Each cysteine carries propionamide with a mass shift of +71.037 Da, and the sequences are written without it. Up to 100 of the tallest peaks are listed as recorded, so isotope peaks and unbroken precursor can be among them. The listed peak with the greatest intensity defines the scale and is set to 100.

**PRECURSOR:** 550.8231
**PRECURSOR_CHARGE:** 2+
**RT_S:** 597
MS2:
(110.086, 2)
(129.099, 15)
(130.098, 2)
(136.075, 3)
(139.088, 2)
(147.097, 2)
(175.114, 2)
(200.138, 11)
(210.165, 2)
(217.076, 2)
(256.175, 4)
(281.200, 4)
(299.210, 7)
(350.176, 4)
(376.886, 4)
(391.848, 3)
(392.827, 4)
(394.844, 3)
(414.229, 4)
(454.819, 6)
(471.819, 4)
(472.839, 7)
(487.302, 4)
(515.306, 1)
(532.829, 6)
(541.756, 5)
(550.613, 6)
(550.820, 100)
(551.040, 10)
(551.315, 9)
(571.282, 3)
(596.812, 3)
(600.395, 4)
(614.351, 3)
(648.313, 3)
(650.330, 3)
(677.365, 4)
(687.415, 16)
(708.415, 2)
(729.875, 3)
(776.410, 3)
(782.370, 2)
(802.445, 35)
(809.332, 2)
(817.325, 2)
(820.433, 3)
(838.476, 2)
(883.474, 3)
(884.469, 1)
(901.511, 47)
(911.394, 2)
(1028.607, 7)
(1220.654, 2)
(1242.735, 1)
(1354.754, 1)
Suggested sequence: AKVDSLAIQR
P(correct): 99%
Elemental formula: C47H85N15O15 | Precursor mass error: -3.0 ppm | Backbone bonds with an ion: 6 of 9 | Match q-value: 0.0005 | Source protein: Myomesin 2a (myom2a, A0A8C4HV11) | Residues: 102-111 | Taxon: Dicentrarchus labrax | Measured neutral mass: 1099.632 Da | Order not shown by the fragments: A7-R10
Peak labels: {"200.138": "b2", "281.200": "b3-H2O", "299.210": "b3", "414.229": "b4", "487.302": "y4", "515.306": "y9^2", "600.395": "y5", "614.351": "b6", "687.415": "y6", "802.445": "y7", "901.511": "y8"}

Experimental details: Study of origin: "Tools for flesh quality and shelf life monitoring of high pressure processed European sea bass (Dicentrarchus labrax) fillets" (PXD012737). The sample was prepared from Dicentrarchus labrax. Recorded for this sample: run type: pooled QC. Proteins were subjected to digestion with trypsin. MS instrument: TripleTOF 5600.